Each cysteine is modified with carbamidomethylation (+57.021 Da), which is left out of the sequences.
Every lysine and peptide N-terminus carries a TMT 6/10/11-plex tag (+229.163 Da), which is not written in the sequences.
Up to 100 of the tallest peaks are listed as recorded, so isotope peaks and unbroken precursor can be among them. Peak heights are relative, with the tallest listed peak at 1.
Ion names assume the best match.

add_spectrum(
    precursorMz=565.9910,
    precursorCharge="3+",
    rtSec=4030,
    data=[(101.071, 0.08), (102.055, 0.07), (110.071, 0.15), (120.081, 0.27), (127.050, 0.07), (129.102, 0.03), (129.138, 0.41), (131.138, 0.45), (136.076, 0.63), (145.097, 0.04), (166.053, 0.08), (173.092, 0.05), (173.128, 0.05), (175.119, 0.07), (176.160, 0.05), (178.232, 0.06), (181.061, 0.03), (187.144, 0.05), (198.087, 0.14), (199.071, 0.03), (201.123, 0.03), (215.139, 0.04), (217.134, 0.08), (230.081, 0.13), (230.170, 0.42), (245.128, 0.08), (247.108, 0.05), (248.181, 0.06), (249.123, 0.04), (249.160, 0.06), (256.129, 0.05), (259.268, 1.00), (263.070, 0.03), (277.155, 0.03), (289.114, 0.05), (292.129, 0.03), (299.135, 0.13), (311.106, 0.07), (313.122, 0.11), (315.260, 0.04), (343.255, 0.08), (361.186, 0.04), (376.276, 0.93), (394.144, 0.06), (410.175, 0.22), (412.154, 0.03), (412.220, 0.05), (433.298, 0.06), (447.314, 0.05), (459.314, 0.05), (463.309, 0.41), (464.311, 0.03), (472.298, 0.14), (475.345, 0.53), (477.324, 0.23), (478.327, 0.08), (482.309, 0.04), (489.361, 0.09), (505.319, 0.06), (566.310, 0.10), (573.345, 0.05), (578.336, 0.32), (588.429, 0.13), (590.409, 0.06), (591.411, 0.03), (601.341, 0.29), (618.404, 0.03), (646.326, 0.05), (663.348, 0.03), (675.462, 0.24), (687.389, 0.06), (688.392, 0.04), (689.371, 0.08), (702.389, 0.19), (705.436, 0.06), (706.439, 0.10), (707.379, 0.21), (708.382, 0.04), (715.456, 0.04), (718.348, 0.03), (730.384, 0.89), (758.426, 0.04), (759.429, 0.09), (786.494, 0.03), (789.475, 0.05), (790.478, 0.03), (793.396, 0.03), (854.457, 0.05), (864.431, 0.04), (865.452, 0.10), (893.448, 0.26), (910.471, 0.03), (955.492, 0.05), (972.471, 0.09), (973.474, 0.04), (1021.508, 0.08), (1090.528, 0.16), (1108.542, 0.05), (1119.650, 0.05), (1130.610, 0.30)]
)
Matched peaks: y1+ +K at 376.276, y2+ +V at 475.345, y3+ +L at 588.429, y4+ +S at 675.462, b1+ +I at 343.255, b2+ +E at 472.298, b3+ +E at 601.341, b4+ +E at 730.384, b5+ +Y at 893.448, b6+ +Q at 1021.508, b7+ +S at 1108.542, y5-NH3+ at 786.494, b7-H2O+ at 1090.528, a1+ at 315.260, a3+ at 573.345, a4+ at 702.389, a5+ at 865.452, imm(Q) at 101.071, imm(E) at 102.055, imm(Y) at 136.076, whole tag at 230.170, reporter at 129.138, reporter at 131.138
Potential peptides:
* IEEEYQSLVK	firm, 99%
Modifications: only the fixed ones
Elemental formula: C71[13C]8H128N14[15N]2O24
Calculated monoisotopic mass: 1694.9496 Da
Cleavages seen: 9 of 9
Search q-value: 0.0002
Protein match: DNA gyrase subunit A (gyrA, P05653)
Protein positions: 440-449
Taxon: Bacillus subtilis
Neutral mass: 1694.951 Da

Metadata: Source organism: Bacillus subtilis PY79. Experimental condition: strain: PY79; material: mature spores; extract: high pH reversed-phase peptide fraction; fraction: 2. Cleavage enzyme: trypsin. MS instrument: Orbitrap Fusion.